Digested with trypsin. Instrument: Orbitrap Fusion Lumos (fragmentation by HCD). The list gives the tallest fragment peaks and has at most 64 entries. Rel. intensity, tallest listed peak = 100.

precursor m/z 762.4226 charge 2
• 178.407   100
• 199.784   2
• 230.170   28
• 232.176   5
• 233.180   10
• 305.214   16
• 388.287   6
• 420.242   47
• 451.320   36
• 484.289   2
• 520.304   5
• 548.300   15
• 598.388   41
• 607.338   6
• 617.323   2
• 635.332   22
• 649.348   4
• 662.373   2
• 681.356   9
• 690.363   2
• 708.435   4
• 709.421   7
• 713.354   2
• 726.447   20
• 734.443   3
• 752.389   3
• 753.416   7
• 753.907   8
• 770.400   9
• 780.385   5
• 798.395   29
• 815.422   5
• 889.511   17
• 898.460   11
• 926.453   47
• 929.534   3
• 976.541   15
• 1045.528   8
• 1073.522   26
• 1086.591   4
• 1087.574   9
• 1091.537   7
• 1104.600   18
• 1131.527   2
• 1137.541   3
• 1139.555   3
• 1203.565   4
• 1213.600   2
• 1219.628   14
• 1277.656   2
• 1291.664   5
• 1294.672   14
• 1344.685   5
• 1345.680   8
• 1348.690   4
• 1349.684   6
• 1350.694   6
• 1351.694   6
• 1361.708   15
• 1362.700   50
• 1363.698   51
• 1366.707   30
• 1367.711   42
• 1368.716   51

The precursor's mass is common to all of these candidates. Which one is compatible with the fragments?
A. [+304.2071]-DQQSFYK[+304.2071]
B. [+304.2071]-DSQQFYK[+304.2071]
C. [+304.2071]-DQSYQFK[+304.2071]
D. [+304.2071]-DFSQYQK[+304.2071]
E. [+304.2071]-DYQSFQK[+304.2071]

Choice C, [+304.2071]-DQSYQFK[+304.2071].

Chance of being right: 99%
Interpreted peaks: 451.320 is y1, 598.388 is y2, 726.447 is y3, 889.511 is y4, 976.541 is y5, 1104.600 is y6, 420.242 is b1, 548.300 is b2, 635.332 is b3, 798.395 is b4, 926.453 is b5, 1073.522 is b6, 708.435 is y3-H2O, 709.421 is y3-NH3, 1086.591 is y6-H2O, 1087.574 is y6-NH3, 617.323 is b3-H2O, 780.385 is b4-H2O, 520.304 is a2, 607.338 is a3, 770.400 is a4, 898.460 is a5, 1045.528 is a6, 753.416 is precursor-H2O^2+, 753.907 is precursor-NH3^2+, 305.214 is tag ion